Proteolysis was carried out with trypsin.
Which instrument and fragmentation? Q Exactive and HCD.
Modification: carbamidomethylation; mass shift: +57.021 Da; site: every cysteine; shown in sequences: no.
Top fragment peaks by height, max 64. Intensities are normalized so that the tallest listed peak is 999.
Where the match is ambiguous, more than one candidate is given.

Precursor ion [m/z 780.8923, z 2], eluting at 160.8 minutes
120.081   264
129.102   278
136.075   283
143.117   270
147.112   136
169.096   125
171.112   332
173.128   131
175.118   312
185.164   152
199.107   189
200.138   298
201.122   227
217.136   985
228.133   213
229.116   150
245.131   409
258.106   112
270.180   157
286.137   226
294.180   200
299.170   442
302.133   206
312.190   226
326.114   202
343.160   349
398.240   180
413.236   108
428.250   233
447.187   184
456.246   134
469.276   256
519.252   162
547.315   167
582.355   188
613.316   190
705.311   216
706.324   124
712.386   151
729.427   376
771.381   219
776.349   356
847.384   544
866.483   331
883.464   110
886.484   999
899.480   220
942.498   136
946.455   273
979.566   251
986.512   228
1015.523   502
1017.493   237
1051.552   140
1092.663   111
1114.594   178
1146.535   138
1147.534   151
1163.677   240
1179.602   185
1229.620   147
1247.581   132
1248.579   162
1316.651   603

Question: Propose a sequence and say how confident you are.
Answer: MLSDVEPLEAESLK
P(correct): 99%

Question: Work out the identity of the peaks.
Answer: 886.484 [y(8)], 217.136 [a(2)], 1316.651 [y(12)], 1015.523 [y(9)], 245.131 [b(2)], 129.102 [y(1)-18], 302.133 [internal SDV], 447.187 [b(4)], 1114.594 [y(10)], 1229.620 [y(11)], 147.112 [y(1)]

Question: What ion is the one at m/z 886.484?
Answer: m/z 886.484, ion y(8), the last 8 residues (PLEAESLK), charge 1+.

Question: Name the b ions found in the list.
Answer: b2 and b4.

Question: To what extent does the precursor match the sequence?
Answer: The theoretical value, m/z 780.8949, yields a relative error of -3.3 ppm.